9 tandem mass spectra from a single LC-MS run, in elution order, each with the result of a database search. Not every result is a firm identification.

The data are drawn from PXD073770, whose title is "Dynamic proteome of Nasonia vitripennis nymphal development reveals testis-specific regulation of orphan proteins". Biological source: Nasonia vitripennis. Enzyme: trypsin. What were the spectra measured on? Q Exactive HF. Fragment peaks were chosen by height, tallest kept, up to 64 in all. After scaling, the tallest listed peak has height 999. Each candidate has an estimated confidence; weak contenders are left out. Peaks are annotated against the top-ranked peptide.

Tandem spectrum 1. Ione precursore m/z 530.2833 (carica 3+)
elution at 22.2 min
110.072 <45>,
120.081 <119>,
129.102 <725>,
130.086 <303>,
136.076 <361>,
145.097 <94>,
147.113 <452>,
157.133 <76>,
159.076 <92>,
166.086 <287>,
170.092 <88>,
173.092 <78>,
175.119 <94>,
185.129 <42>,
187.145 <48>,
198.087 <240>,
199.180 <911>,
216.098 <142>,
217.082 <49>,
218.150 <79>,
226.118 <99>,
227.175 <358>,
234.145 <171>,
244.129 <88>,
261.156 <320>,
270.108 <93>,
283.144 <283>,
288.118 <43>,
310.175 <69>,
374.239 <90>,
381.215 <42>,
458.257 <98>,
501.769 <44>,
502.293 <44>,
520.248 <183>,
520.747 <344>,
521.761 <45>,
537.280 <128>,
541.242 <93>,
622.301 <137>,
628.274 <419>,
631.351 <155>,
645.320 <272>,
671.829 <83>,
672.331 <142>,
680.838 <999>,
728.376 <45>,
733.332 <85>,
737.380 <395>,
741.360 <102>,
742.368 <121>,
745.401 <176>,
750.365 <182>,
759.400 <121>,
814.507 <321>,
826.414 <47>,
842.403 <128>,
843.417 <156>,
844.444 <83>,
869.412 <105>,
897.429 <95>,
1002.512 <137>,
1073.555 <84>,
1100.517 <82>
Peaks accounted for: no assignments
Best match: no confident match
A peptide near this m/z would explain some peaks: QSTISC[+57.0215]YAK/2 at m/z 529.25, with y1 147.113, b2 216.098, y2 218.150, y3 381.215, y4 541.242, y5 628.274, y6 741.360, y7 842.403

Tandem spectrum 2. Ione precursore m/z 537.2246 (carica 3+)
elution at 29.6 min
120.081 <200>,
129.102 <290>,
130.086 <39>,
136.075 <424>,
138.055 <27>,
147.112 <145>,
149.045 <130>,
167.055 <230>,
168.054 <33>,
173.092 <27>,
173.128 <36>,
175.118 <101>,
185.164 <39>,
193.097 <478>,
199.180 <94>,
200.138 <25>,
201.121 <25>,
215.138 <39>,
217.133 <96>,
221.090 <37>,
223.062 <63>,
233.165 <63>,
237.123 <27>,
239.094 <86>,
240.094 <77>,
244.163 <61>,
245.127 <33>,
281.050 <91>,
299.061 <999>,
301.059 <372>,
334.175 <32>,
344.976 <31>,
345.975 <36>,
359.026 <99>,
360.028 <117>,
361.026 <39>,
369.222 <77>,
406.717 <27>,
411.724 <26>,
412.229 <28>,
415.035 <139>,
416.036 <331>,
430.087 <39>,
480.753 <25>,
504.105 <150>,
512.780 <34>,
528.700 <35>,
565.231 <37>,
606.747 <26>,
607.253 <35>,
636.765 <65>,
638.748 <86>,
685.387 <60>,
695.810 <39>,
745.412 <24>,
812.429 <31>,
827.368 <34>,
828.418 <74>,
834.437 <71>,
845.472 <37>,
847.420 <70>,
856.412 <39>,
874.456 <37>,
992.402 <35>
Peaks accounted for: no assignments
Best match: no confident match

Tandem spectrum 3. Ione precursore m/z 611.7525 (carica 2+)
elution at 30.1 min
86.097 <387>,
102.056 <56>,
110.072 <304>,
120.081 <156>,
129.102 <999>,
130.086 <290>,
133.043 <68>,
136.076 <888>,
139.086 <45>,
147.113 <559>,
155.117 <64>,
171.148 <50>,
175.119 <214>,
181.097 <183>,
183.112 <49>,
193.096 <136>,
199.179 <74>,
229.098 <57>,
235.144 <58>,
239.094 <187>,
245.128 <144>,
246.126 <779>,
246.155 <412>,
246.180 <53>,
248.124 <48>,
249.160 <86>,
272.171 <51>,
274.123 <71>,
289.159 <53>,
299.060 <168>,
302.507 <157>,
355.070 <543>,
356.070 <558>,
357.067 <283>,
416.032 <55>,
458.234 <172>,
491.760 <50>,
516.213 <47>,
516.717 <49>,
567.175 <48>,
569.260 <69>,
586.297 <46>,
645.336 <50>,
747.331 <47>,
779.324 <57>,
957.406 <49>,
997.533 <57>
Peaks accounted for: no assignments
Best match: unknown

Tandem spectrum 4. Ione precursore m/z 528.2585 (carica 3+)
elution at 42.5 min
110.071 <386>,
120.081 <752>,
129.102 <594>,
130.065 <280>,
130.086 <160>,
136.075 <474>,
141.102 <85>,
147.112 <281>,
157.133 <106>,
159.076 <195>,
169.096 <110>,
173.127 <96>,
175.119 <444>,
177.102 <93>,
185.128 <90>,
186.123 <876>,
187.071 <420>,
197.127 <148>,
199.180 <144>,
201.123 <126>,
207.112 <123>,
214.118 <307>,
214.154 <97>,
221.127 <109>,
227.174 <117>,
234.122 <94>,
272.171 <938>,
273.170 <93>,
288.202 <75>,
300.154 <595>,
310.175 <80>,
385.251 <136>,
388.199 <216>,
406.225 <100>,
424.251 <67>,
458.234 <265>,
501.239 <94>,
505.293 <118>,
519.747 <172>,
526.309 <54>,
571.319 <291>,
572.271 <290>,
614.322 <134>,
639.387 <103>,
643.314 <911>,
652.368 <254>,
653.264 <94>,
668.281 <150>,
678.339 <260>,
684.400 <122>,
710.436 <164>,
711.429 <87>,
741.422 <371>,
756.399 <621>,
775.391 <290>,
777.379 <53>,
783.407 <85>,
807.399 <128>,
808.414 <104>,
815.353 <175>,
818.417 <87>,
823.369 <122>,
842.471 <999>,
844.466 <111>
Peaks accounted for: no assignments
Best match: not identified

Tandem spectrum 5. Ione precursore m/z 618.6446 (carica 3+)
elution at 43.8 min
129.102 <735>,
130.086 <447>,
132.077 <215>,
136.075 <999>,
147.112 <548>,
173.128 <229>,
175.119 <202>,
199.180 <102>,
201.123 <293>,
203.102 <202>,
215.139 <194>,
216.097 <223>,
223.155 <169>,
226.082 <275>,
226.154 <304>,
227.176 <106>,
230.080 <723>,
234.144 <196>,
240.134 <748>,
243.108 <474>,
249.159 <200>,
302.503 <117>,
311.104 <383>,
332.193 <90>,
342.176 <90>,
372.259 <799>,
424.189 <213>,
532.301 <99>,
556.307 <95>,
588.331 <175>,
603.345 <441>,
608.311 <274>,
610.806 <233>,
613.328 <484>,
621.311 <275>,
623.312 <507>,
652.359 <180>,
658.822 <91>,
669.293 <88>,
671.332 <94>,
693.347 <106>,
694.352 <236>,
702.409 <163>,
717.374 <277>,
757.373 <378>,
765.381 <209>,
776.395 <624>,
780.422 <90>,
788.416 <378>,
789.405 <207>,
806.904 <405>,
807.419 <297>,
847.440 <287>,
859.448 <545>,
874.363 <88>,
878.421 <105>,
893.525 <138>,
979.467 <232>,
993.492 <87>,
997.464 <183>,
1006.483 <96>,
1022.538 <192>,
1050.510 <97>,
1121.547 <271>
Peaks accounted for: no assignments
Best match: unidentified
A peptide near this m/z would explain some peaks: YM[+15.9949]ILAPAAM[+15.9949]AAETDPKK/3 at m/z 618.31, with y1 147.112, b2 311.104, y3 372.259, b3 424.189, y5 588.331, b5 608.311, y6 717.374, y7 788.416, b8 847.440, y8 859.448, y9 1006.483

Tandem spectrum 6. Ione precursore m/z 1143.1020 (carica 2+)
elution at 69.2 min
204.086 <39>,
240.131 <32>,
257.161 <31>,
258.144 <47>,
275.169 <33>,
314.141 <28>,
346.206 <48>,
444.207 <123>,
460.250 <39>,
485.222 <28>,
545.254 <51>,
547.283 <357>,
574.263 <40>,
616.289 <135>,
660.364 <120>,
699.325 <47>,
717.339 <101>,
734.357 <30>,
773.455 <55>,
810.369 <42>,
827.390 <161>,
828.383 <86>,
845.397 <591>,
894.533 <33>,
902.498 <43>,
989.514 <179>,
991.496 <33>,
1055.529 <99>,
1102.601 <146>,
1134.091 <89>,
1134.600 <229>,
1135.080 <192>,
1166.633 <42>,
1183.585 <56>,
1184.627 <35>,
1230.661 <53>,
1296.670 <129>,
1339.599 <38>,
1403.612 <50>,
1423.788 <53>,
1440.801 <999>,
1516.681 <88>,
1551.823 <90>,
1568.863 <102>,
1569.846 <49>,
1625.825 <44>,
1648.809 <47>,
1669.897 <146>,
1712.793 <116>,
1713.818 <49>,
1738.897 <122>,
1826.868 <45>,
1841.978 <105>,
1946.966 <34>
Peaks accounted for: no assignments
Best match: no reliable match

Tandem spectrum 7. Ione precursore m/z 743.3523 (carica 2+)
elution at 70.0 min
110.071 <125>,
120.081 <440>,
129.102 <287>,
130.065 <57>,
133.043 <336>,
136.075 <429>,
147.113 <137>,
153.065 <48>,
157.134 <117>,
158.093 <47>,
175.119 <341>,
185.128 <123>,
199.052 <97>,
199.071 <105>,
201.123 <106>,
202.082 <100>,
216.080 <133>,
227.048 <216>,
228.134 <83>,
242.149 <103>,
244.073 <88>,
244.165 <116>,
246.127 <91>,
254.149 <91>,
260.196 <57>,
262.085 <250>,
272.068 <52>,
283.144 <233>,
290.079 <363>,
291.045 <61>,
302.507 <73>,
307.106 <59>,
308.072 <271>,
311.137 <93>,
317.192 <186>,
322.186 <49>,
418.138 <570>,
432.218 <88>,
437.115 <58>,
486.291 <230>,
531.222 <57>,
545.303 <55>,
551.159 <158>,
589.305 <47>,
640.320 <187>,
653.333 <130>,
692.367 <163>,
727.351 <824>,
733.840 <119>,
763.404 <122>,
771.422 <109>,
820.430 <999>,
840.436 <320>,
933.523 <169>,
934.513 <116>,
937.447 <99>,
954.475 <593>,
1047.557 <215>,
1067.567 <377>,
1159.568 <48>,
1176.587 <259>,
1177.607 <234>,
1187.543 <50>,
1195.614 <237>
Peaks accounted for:
y1 +R: 175.119
y2 +F: 322.186
y5 +GNF: 640.320
y6 +S: 727.351
y7 +I: 840.436
y8 +N: 954.475
y9 +L: 1067.567
y10 +Q: 1195.614
b2 +C[+57.0215]E: 290.079
b3 +Q: 418.138
b4 +L: 531.222
y1-NH3: 158.093
y8-NH3: 937.447
y10-H2O: 1177.607
y10-H2O^2: 589.305
b2-H2O: 272.068
a1: 133.043
a2: 262.085
precursor-H2O^2: 733.840
IS internal: 201.123
LN internal: 228.134
QL internal: 242.149
immonium F: 120.081
Best match: C[+57.0215]EQLNISGNFFR picked at isotope +1
Posterior probability: 90%
Chemical formula: C64H97N19O20S
Calculated mass: 1483.6878 Da
Cleavages seen: 8 of 11
Order not fixed by the main ion series: C1-E2, G8-F10
Looks chimeric with: C[+57.0215]M[+15.9949]ENIGAFLDAAR/2 at m/z 742.34, with b2 308.072, y3 317.192, y4 432.218, b3 437.115, y5 545.303, b4 551.159, y6 692.367, y7 763.404, y8 820.430, y10 1047.557

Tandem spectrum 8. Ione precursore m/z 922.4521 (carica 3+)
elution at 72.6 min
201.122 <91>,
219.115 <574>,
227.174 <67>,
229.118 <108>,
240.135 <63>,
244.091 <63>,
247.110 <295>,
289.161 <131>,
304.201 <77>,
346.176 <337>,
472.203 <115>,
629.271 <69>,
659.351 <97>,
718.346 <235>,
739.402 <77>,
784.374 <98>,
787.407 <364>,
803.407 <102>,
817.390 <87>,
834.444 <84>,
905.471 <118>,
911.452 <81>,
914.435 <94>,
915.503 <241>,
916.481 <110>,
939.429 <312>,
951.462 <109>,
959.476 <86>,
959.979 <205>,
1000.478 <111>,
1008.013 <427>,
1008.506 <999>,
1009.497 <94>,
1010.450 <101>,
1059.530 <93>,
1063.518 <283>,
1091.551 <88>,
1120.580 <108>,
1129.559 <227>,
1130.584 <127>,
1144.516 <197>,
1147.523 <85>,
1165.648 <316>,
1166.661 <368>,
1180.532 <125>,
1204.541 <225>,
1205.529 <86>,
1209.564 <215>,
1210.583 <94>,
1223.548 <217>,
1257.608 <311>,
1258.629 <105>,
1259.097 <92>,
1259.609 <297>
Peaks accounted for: no assignments
Best match: none found

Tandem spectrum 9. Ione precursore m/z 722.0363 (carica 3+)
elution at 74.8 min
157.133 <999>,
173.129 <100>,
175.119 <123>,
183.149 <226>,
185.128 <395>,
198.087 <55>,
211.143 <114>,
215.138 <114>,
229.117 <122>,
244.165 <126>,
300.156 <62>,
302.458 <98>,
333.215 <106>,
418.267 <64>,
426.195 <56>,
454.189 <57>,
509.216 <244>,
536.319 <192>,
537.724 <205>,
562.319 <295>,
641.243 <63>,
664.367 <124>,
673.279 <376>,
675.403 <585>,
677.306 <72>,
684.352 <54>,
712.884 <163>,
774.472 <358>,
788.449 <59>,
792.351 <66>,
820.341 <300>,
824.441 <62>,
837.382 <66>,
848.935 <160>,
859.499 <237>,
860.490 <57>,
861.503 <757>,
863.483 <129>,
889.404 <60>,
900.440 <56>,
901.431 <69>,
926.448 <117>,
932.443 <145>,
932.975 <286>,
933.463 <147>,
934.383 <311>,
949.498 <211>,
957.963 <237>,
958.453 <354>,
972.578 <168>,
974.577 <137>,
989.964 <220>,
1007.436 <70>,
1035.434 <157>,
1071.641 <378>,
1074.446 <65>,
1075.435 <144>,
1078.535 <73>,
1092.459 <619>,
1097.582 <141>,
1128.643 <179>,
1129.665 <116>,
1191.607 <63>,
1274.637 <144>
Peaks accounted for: no assignments
Best match: no reliable match